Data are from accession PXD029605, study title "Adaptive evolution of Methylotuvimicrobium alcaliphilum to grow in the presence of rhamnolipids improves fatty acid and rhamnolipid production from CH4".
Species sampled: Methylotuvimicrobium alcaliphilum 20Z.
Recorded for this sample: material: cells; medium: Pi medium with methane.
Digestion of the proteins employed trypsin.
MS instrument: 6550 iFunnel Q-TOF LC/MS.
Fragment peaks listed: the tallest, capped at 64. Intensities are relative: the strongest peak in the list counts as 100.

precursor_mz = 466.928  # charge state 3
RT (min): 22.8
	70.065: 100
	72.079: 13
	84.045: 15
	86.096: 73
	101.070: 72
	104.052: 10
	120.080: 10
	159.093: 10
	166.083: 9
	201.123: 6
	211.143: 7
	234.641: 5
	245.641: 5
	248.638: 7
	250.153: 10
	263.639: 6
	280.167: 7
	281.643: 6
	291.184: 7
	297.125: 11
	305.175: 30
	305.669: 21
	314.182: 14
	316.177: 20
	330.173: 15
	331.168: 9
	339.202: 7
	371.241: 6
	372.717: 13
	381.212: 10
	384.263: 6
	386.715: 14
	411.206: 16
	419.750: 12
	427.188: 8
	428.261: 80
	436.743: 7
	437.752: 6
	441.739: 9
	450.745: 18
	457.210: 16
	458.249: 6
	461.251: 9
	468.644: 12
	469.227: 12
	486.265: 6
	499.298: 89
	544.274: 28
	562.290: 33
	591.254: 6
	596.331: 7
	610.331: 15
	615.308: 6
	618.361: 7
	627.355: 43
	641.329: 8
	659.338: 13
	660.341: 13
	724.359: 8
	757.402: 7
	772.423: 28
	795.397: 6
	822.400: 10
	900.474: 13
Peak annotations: immonium V 72.08, immonium E-H2O 84.05, immonium L/I 86.10, immonium Q 101.07, y7++ 386.72, y8-H2O++ 441.74, y8++ 450.75, prec-NH3+++ 461.25, y9++ 486.27, y7+ 772.42, y8+ 900.47
Matches:
1) IVTNAQEAGINLR: 90%
PTMs: none
Elemental formula: C59H103N19O20
Protein match: Glycine dehydrogenase (decarboxylating) (gcvP, G4T409)
Protein positions: 404-416
Protein's organism: Methylotuvimicrobium alcaliphilum
Order not shown by the fragments: I1-N4, E7-R13